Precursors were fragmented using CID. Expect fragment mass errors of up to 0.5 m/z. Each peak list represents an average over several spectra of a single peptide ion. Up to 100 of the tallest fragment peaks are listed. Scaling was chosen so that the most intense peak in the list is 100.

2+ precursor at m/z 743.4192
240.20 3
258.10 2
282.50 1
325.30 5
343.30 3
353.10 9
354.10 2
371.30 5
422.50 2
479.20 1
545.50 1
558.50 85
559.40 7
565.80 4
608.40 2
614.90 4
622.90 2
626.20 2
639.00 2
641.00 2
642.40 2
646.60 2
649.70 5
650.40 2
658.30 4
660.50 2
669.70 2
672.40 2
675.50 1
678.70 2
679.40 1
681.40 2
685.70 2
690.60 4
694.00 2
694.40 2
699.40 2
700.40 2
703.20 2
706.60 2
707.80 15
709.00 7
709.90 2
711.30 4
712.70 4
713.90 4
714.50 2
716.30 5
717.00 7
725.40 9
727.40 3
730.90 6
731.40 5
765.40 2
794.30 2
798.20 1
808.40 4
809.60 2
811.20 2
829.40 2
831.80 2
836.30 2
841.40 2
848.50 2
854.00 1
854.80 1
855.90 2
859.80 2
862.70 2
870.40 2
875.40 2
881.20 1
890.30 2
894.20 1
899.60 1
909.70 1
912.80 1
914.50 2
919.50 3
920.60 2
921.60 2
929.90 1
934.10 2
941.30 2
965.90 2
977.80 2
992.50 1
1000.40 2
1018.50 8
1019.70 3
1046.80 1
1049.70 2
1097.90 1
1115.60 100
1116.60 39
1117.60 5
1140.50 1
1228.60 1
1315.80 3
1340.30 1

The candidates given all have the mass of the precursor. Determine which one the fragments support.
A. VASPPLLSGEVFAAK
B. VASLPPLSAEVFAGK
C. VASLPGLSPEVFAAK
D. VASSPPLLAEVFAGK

B. Matching b and y ions: 11 for A, 19 for B, 12 for C and 11 for D.

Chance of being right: 99%
Identified fragments: 240.20 is b3-H2O+ | 343.30 is a4+ | 353.10 is b4-H2O+ | 354.10 is b4-H2O+ iso1 | 371.30 is b4+ | 558.50 is y11++ | 614.90 is y12++ | 658.30 is y13++ | 694.00 is y14++ | 808.40 is y8+ | 809.60 is y8+ iso1 | 921.60 is y9+ | 1018.50 is y10+ | 1115.60 is y11+ | 1116.60 is y11+ iso1 | 1315.80 is y13+